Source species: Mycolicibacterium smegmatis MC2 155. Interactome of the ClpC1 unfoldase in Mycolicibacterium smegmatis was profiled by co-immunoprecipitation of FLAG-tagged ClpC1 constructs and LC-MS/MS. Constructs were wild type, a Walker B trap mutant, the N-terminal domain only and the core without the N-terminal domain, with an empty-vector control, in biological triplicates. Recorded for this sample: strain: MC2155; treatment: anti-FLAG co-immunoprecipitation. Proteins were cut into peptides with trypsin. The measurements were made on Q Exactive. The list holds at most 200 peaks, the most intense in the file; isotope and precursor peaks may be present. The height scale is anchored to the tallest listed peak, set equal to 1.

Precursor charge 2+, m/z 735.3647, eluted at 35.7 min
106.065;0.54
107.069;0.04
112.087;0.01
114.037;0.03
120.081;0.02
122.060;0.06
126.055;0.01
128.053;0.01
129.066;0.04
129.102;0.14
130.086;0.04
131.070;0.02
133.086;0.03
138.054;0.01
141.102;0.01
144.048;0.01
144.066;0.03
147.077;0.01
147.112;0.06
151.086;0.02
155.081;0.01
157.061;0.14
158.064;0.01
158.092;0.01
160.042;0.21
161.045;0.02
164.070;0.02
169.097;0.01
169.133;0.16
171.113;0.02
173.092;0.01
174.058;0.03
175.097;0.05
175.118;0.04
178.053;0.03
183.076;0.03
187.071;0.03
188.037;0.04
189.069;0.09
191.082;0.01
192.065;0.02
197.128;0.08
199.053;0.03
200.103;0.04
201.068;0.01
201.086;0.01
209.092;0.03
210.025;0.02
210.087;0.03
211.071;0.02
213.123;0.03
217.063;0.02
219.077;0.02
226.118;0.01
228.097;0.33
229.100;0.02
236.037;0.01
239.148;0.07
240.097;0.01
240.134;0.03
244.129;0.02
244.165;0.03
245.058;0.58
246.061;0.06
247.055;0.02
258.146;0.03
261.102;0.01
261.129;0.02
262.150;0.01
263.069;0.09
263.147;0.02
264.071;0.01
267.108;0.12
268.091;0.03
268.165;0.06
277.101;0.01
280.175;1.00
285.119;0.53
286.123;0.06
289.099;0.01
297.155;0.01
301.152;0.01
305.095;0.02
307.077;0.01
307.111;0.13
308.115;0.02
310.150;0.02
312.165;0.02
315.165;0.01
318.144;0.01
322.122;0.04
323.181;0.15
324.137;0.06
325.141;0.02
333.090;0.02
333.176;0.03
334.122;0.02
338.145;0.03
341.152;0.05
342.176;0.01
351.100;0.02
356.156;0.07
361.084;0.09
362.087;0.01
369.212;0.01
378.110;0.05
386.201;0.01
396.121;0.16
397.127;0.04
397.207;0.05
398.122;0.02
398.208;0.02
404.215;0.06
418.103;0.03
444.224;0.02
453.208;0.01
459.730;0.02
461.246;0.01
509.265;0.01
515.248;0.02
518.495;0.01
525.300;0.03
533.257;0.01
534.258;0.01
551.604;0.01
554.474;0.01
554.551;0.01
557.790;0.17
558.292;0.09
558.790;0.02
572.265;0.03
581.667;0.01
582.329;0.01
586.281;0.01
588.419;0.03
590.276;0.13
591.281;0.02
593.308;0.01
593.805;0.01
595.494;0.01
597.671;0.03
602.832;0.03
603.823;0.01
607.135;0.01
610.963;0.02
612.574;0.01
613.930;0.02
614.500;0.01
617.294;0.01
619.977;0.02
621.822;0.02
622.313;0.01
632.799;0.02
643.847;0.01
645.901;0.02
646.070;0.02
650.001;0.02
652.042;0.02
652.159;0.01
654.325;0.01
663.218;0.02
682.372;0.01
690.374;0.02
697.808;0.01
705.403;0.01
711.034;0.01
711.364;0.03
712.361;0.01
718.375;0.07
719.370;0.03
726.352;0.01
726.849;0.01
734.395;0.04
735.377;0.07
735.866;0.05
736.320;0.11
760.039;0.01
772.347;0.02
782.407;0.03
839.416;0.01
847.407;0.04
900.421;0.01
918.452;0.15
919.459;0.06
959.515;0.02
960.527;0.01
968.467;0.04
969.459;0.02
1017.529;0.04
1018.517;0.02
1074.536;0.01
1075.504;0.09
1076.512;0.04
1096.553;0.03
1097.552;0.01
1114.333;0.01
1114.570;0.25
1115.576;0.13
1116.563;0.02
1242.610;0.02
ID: [+27.9949]-QAGAPVAEKGEAGEK, 90%
PTMs: formylation on the N-terminus; Formula: C61H100N18O24; Theoretical neutral mass: 1468.7158 Da; Explained intensity: 35%; Protein's organism: Mycolicibacterium smegmatis; Precursor neutral mass: 1468.715 Da; Residues the ladder does not order: G13-E14
Peak assignments: 147.11: y1 +K | 333.18: y3 +GE | 404.22: y4 +A | 533.26: y5 +E | 590.28: y6 +G | 718.38: y7 +K | 847.41: y8 +E | 918.45: y9 +A | 459.73: y9^2+ | 1017.53: y10 +V | 509.27: y10^2+ | 1114.57: y11 +P | 557.79: y11^2+ | 593.31: y12^2+ +A | 621.82: y13^2+ +G | 157.06: b1 +[+27.9949]-Q | 228.10: b2 +A | 285.12: b3 +G | 356.16: b4 +A | 453.21: b5 +P | 129.10: y1-H2O | 130.09: y1-NH3 | 258.15: y2-H2O | 315.17: y3-H2O | 386.20: y4-H2O | 515.25: y5-H2O | 572.27: y6-H2O | 1096.55: y11-H2O | 210.09: b2-H2O | 211.07: b2-NH3 | 267.11: b3-H2O | 268.09: b3-NH3 | 338.15: b4-H2O | 129.07: a1 | 200.10: a2 | 726.35: parent-H2O^2+ | 726.85: parent-NH3^2+ | 226.12: GAP internal | 268.17: APV internal | 297.16: AGAP internal | 397.21: PVAE internal | 525.30: PVAEK internal | 158.06: b1 isotope | 229.10: b2 isotope | 286.12: b3 isotope | 398.21: PVAE internal isotope | 534.26: y5 isotope | 558.29: y11^2+ isotope | 558.79: y11^2+ 2nd isotope | 591.28: y6 isotope | 593.81: y12^2+ isotope | 919.46: y9 isotope | 1097.55: y11-H2O isotope | 1115.58: y11 isotope